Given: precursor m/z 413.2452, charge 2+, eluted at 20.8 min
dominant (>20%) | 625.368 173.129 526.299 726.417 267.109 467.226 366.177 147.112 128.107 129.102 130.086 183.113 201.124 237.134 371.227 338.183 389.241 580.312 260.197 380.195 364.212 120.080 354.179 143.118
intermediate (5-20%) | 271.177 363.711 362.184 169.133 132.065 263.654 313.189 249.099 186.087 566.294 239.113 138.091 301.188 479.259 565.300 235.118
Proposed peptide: VTVHEIK
Assignment confidence: 99%
Also possible: none close
Modifications: none
Monoisotopic mass: 824.4756 Da
Measured neutral mass: 824.476 Da
Fragment matches: y1-H2O 129.102; y1-NH3 130.086; y1 147.112; a2 173.129; b2-H2O 183.113; b2 201.124; int. VH 237.134; int. HE-CO 239.113; int. HE-H2O 249.099; y2 260.197; y4++ 263.654; int. HE 267.109; y5++ 313.189; int. TVH 338.183; int. HEI-H2O 362.184; y6++ 363.711; int. VHE 366.177; y3-H2O 371.227; int. HEI 380.195; y3 389.241; int. TVHE 467.226; int. VHEI 479.259; y4 526.299; b5 566.294; y5 625.368; y6 726.417

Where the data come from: Digestion protease: trypsin. Peptides were fragmented with HCD and the spectra were recorded on Q Exactive HF.